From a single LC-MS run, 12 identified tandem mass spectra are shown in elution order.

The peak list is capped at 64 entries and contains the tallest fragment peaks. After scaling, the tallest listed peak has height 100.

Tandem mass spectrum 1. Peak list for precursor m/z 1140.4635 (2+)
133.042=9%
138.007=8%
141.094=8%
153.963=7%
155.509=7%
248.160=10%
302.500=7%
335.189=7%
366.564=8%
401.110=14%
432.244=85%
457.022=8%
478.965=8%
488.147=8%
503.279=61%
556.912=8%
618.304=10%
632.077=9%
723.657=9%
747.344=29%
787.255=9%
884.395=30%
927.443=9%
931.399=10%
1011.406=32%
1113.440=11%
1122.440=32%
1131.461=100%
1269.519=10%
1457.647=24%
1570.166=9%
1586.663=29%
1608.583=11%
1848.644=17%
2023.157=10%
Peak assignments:
248.160 → y2
335.189 → y3
432.244 → y4
503.279 → y5
618.304 → y6
747.344 → y7
884.395 → y8
1457.647 → y13
1586.663 → y14
931.399 → y17^2+
1011.406 → y18^2+
1848.644 → b16
401.110 → b3-H2O
488.147 → b4-H2O
1131.461 → p-H2O^2+
133.042 → imm(C(cam))
Best hit: EEC[Carbamidomethyl]SSTESTQQEHEDAPSTK (confidence 99%)

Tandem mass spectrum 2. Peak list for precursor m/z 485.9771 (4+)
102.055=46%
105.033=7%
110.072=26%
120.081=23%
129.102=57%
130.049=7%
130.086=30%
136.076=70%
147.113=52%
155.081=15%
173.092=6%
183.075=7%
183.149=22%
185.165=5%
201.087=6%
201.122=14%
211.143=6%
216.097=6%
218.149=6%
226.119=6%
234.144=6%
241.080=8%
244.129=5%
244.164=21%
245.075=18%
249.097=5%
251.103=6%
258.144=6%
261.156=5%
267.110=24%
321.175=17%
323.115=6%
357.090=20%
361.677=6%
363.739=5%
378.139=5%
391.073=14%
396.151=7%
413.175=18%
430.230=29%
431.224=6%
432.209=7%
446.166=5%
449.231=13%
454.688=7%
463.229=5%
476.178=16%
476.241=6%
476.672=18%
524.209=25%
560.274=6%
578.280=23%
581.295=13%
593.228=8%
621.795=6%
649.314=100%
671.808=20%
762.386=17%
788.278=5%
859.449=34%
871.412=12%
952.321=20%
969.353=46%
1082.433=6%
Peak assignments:
147.113 → y1
234.144 → y2
321.175 → y3
449.231 → y4
578.280 → y5
649.314 → y6
859.449 → y8
430.230 → y8^2+
267.110 → b2
396.151 → b3
524.209 → b4
969.353 → b8
1082.433 → b9
129.102 → y1-H2O
130.086 → y1-NH3
431.224 → y4-H2O
432.209 → y4-NH3
560.274 → y5-H2O
249.097 → b2-H2O
378.139 → b3-H2O
593.228 → b5-H2O
952.321 → b8-NH3
476.178 → b8-H2O^2+
476.672 → b8-NH3^2+
173.092 → int AE-CO
183.075 → int AE-H2O
183.149 → int IP-CO
201.087 → int AE
211.143 → int IP
216.097 → int QS
245.075 → int ED
102.055 → imm(E)
110.072 → imm(H)
Best hit: HEEQSNEDIPIAEQSSK (confidence 99%)

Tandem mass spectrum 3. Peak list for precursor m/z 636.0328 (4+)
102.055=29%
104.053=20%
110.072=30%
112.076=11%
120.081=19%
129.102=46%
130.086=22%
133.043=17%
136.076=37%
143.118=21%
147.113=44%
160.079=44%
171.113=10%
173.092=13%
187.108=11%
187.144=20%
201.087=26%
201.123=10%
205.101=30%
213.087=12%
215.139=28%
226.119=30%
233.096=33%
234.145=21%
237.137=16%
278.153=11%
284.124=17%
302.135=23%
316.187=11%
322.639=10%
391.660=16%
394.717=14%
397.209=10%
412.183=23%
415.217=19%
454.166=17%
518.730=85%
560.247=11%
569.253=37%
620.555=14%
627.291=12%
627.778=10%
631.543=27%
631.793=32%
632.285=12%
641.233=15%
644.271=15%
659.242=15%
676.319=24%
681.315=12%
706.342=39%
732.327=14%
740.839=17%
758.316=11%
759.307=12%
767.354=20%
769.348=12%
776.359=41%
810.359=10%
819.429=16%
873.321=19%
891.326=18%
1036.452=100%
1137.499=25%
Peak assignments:
147.113 → y1
278.153 → y2
415.217 → y3
681.315 → y5
810.359 → y6
1036.452 → y8
518.730 → y8^2+
1137.499 → y9
569.253 → y9^2+
676.319 → y11^2+
740.839 → y12^2+
776.359 → y13^2+
233.096 → b2
644.271 → b6
891.326 → b8
129.102 → y1-H2O
130.086 → y1-NH3
560.247 → y9-H2O^2+
732.327 → y12-NH3^2+
767.354 → y13-H2O^2+
873.321 → b8-H2O
205.101 → a2
143.118 → int VA-CO
171.113 → int VA
173.092 → int AE-CO
187.108 → int SV
187.144 → int TL-CO
201.087 → int AE
215.139 → int TL
226.119 → int PQ
284.124 → int AET-H2O
302.135 → int AET
316.187 → int TLT
412.183 → int PQGE
659.242 → int PQGEC[Carbamidomethyl]S
759.307 → int PEEEHH
102.055 → imm(E)
104.053 → imm(M)
110.072 → imm(H)
133.043 → imm(C(cam))
Best hit: MTPQGEC[Carbamidomethyl]SVAETLTPEEEHHMK (confidence 99%)

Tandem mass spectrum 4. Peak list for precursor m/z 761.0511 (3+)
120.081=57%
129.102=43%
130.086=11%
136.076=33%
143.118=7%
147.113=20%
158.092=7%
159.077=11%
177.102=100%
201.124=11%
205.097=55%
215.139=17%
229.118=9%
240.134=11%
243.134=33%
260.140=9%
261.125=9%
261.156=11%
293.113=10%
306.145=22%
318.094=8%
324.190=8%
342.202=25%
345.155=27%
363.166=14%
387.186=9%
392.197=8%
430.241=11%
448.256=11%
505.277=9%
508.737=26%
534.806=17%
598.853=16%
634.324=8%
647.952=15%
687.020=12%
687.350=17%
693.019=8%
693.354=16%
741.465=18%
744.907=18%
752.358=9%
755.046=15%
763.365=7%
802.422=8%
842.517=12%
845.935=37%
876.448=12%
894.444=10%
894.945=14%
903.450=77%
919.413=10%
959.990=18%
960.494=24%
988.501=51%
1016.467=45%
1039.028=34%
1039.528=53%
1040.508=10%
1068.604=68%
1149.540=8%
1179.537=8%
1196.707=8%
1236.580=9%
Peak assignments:
147.113 → y1
741.465 → y6
842.517 → y7
1068.604 → y9
534.806 → y9^2+
1196.707 → y10
598.853 → y10^2+
744.907 → y12^2+
802.422 → y13^2+
845.935 → y14^2+
903.450 → y15^2+
959.990 → y16^2+
988.501 → y17^2+
1039.028 → y18^2+
693.019 → y18^3+
205.097 → b2
306.145 → b3
363.166 → b4
129.102 → y1-H2O
130.086 → y1-NH3
894.444 → y15-H2O^2+
894.945 → y15-NH3^2+
345.155 → b4-H2O
177.102 → a2
755.046 → p-H2O^3+
159.077 → int TG
201.124 → int ID-CO
229.118 → int ID
293.113 → int YE
318.094 → int DSD
387.186 → int TGID
120.081 → imm(F)
136.076 → imm(Y)
693.354 → y18^3+ M+1
960.494 → y16^2+ M+1
1039.528 → y18^2+ M+1
Best hit: GFTGIDSDYEKPETPERVLK (confidence 99%)

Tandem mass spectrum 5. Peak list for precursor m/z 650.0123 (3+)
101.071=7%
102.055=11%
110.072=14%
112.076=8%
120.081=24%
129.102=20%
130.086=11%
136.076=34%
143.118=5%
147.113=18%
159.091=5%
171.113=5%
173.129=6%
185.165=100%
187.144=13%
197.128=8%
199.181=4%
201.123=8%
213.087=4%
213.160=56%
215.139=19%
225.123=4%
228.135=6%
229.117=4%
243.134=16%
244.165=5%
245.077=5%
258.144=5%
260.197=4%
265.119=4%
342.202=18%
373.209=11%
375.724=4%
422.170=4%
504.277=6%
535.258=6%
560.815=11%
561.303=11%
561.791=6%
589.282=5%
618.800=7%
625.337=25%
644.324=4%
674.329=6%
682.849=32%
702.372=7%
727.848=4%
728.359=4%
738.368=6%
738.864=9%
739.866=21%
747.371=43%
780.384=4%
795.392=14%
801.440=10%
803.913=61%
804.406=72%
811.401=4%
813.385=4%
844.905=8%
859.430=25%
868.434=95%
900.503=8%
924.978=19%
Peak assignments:
147.113 → y1
375.724 → y6^2+
504.277 → y8^2+
560.815 → y9^2+
625.337 → y10^2+
682.849 → y11^2+
747.371 → y12^2+
803.913 → y13^2+
868.434 → y14^2+
924.978 → y15^2+
213.160 → b2
342.202 → b3
129.102 → y1-H2O
130.086 → y1-NH3
738.368 → y12-H2O^2+
738.864 → y12-NH3^2+
859.430 → y14-H2O^2+
185.165 → a2
215.139 → int LE-CO
225.123 → int LE-H2O
243.134 → int LE
245.077 → int ED
101.071 → imm(Q)
102.055 → imm(E)
120.081 → imm(F)
Best hit: VLELEDELQESRGFRK (confidence 99%)

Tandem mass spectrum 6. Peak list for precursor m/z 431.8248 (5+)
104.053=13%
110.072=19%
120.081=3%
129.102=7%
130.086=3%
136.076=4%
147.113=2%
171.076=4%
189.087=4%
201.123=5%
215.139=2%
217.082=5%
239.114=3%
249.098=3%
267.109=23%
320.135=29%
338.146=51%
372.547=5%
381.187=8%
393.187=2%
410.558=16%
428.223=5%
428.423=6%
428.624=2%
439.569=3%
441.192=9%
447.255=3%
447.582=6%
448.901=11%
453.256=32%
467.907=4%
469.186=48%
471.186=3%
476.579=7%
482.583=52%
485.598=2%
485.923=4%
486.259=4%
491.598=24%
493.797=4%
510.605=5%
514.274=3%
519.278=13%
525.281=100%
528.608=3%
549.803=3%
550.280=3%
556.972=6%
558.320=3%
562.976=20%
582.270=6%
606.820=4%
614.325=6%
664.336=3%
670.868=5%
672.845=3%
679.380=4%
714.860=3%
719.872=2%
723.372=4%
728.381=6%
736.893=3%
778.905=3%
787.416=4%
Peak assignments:
147.113 → y1
493.797 → y7^2+
558.320 → y8^2+
372.547 → y8^3+
679.380 → y10^2+
453.256 → y10^3+
736.893 → y11^2+
491.598 → y11^3+
787.416 → y12^2+
525.281 → y12^3+
562.976 → y13^3+
267.109 → b2
338.146 → b3
469.186 → b4
582.270 → b5
129.102 → y1-H2O
130.086 → y1-NH3
549.803 → y8-NH3^2+
614.325 → y9-NH3^2+
670.868 → y10-NH3^2+
728.381 → y11-NH3^2+
778.905 → y12-NH3^2+
249.098 → b2-H2O
320.135 → b3-H2O
239.114 → a2
441.192 → a4
428.223 → p-H2O^5+
428.423 → p-NH3^5+
189.087 → int TD-CO
215.139 → int IT
217.082 → int TD
104.053 → imm(M)
110.072 → imm(H)
428.624 → p-NH3^5+ M+1
Best hit: HEAMITDLEERLRREEK (confidence 99%)

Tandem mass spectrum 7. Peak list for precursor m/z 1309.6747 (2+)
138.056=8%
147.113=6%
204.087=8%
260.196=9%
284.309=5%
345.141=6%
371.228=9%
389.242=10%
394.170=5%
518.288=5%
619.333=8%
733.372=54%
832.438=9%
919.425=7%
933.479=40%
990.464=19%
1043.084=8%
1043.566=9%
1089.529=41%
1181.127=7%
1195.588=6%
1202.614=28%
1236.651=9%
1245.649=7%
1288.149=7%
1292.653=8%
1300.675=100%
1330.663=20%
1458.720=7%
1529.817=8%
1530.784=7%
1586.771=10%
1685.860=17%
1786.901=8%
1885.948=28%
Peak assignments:
147.113 → y1
260.196 → y2
389.242 → y3
518.288 → y4
619.333 → y5
733.372 → y6
832.438 → y7
933.479 → y8
1529.817 → y13
1043.084 → y18^2+
1181.127 → y20^2+
919.425 → b7
990.464 → b8
1089.529 → b9
1202.614 → b10
1330.663 → b11
1458.720 → b12
1586.771 → b13
1685.860 → b14
1786.901 → b15
1885.948 → b16
371.228 → y3-H2O
1236.651 → y21-NH3^2+
1300.675 → p-H2O^2+
345.141 → int NTE
Best hit: EQFERQTAVLQQQVTVNTEELK (confidence 99%)

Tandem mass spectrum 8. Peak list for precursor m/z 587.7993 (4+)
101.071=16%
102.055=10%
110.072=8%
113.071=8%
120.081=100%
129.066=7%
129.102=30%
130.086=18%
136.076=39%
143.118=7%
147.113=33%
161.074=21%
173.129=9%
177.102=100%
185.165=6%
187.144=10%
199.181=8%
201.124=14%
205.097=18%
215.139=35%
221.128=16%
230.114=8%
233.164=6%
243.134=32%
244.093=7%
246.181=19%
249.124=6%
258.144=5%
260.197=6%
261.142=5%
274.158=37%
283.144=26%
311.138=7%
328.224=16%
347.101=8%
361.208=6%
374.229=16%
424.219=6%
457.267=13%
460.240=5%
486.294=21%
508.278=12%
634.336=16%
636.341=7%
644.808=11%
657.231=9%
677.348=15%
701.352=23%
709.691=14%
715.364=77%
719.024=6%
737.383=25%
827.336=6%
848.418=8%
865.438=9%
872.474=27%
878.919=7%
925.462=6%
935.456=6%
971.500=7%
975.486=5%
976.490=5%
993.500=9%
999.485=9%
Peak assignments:
147.113 → y1
644.808 → y10^2+
701.352 → y11^2+
634.336 → y15^3+
677.348 → y16^3+
715.364 → y17^3+
205.097 → b2
129.102 → y1-H2O
130.086 → y1-NH3
258.144 → y2-NH3
177.102 → a2
101.071 → imm(Q)
102.055 → imm(E)
120.081 → imm(F)
Best hit: GFNEMRVILDNEEQRELQK (confidence 90%)

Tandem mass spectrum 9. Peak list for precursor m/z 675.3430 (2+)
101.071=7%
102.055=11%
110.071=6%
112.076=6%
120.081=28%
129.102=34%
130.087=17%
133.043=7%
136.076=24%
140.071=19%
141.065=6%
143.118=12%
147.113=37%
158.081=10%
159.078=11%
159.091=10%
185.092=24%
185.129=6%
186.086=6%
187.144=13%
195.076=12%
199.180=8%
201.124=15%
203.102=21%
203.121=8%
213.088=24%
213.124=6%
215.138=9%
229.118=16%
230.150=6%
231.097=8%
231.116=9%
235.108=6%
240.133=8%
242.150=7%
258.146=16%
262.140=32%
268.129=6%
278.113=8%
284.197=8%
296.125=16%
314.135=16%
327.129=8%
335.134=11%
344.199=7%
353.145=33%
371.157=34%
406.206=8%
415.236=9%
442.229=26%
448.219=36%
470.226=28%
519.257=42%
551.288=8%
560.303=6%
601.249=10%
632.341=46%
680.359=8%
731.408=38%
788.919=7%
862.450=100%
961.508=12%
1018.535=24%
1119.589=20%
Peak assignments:
147.113 → y1
262.140 → y2
448.219 → y3
519.257 → y4
632.341 → y5
731.408 → y6
862.450 → y7
1018.535 → y9
1119.589 → y10
560.303 → y10^2+
231.097 → b2
129.102 → y1-H2O
130.087 → y1-NH3
551.288 → y10-H2O^2+
213.088 → b2-H2O
314.135 → b3-H2O
371.157 → b4-H2O
470.226 → b5-H2O
102.055 → a1
203.102 → a2
141.065 → int TG-H2O
159.078 → int TG
185.129 → int LA
203.121 → int VM-CO
231.116 → int VM
240.133 → int TGV-H2O
258.146 → int TGV
284.197 → int VLA
344.199 → int MVL
415.236 → int MVLA
159.091 → imm(W)
Best hit: ETTGVMVLAWDK (confidence 99%)

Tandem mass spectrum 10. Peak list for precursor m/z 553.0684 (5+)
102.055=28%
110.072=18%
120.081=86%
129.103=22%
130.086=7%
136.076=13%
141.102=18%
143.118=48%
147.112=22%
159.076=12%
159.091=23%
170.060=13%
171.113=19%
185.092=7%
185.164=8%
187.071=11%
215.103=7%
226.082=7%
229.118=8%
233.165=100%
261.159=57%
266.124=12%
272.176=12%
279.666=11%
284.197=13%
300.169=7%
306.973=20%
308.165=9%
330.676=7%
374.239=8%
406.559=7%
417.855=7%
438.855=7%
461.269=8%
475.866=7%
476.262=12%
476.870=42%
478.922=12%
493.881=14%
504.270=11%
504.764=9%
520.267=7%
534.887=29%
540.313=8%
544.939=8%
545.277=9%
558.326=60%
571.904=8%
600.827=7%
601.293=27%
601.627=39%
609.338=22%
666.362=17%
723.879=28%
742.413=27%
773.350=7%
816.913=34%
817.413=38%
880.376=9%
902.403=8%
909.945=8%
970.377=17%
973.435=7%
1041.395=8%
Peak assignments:
147.112 → y1
374.239 → y3
461.269 → y4
558.326 → y5
279.666 → y5^2+
742.413 → y7
504.270 → y9^2+
609.338 → y11^2+
406.559 → y11^3+
666.362 → y12^2+
261.159 → b2
129.103 → y1-H2O
130.086 → y1-NH3
540.313 → y5-H2O
600.827 → y11-NH3^2+
233.165 → a2
159.076 → int DA-CO
185.092 → int PS
187.071 → int DA
215.103 → int VD
266.124 → int HQ
476.262 → int PLHQ
102.055 → imm(E)
110.072 → imm(H)
120.081 → imm(F)
159.091 → imm(W)
Best hit: FIVDGWHEMDAENPLHQPSPSLNK (confidence 90%)

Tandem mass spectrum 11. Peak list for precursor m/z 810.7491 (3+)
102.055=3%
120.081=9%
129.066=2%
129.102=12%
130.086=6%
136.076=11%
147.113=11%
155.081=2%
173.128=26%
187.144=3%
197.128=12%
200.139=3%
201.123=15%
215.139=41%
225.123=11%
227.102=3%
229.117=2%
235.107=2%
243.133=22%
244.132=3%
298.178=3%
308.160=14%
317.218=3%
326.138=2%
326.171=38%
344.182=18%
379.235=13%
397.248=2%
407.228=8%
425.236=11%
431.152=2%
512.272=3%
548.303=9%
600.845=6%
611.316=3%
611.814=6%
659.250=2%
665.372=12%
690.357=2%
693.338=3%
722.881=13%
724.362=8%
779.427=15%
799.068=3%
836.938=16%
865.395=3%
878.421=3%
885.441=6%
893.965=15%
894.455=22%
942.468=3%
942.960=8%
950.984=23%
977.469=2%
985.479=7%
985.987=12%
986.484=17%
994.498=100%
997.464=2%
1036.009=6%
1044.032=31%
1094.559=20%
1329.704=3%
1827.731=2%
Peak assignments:
147.113 → y1
317.218 → y3
600.845 → y11^2+
665.372 → y12^2+
722.881 → y13^2+
779.427 → y14^2+
836.938 → y15^2+
893.965 → y16^2+
950.984 → y17^2+
994.498 → y18^2+
1044.032 → y19^2+
1094.559 → y20^2+
243.133 → b2
344.182 → b3
986.484 → b9
129.102 → y1-H2O
130.086 → y1-NH3
885.441 → y16-NH3^2+
942.468 → y17-NH3^2+
985.479 → y18-H2O^2+
985.987 → y18-NH3^2+
225.123 → b2-H2O
326.171 → b3-H2O
425.236 → b4-H2O
512.272 → b5-H2O
102.055 → a1
215.139 → a2
129.066 → int AG
173.128 → int TV-CO
201.123 → int TV
229.117 → int DI
431.152 → int SNND
Best hit: ELTVSNNDIN[Deamidated]EAGVRVLC[Carbamidomethyl]QGLK (confidence 98%)

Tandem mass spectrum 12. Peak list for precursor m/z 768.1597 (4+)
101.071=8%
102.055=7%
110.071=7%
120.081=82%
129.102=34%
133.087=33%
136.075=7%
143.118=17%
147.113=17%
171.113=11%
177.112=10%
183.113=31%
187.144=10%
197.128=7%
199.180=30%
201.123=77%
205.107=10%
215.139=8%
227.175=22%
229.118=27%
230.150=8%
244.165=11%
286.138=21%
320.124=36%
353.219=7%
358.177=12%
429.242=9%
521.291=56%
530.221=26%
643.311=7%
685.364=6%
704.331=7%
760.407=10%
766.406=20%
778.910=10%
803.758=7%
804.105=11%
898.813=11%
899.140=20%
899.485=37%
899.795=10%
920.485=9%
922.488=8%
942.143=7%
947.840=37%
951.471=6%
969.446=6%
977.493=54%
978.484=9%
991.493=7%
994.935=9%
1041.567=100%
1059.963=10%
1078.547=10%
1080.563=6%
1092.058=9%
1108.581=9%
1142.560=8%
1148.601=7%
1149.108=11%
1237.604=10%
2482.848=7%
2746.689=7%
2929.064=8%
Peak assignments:
147.113 → y1
429.242 → y7^2+
1041.567 → y9
521.291 → y9^2+
977.493 → y18^2+
1092.058 → y20^2+
1148.601 → y21^2+
803.758 → y22^3+
898.813 → y25^3+
947.840 → y26^3+
229.118 → b2
129.102 → y1-H2O
358.177 → b3-H2O
530.221 → b5-H2O
643.311 → b6-H2O
102.055 → a1
201.123 → a2
187.144 → int LT-CO
197.128 → int LT-H2O
199.180 → int LL-CO
215.139 → int LT
227.175 → int LL
230.150 → int TK
286.138 → int GDL
320.124 → int FGD
101.071 → imm(Q)
120.081 → imm(F)
899.140 → y25^3+ M+1
1149.108 → y21^2+ M+1
Best hit: EVFGDLLLTKPTEASADQLPSPSQLREK (confidence 90%)

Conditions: Biological source: Homo sapiens. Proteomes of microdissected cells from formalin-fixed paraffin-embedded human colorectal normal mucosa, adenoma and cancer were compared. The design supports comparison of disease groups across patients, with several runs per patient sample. Recorded for this sample: material: colorectal tissue, microdissected cells (FFPE); clinical group: adenoma. Proteolytic enzyme: trypsin. The spectra were recorded with HCD fragmentation.